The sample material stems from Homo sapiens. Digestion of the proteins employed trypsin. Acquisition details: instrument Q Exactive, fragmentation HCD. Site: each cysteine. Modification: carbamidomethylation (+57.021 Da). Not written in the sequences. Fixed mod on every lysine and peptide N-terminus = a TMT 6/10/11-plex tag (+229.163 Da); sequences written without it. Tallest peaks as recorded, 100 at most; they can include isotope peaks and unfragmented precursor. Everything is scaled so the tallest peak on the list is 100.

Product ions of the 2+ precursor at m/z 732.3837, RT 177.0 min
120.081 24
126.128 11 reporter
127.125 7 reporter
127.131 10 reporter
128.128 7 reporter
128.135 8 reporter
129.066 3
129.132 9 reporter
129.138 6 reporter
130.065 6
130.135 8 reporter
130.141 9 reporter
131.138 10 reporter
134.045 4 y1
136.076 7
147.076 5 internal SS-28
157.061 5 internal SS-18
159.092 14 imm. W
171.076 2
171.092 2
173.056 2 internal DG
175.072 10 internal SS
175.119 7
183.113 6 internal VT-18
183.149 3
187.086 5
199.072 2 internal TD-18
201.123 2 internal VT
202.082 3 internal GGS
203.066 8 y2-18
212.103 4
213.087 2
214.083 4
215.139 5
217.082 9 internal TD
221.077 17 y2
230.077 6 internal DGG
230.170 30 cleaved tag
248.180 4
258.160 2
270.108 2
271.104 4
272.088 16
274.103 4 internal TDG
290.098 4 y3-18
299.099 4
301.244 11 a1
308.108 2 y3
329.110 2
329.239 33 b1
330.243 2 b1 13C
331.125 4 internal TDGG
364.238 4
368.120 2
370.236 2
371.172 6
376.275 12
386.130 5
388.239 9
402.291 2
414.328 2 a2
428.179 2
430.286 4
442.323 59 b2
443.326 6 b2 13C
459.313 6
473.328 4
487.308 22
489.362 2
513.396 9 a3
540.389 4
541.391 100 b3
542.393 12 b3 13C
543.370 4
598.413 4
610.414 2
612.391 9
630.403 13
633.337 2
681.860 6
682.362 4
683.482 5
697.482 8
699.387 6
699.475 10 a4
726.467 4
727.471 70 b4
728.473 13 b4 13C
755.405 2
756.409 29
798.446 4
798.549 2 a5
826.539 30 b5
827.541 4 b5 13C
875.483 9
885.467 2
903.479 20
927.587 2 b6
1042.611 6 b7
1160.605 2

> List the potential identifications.
VLVWVTDGGSSD (confidence 0.99)

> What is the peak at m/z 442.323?
The identity of the m/z 442.323 peak is b2: the first 2 residues (VL), charge 1+.

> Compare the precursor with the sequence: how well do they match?
+1.5 ppm, based on a calculated m/z of 732.3826.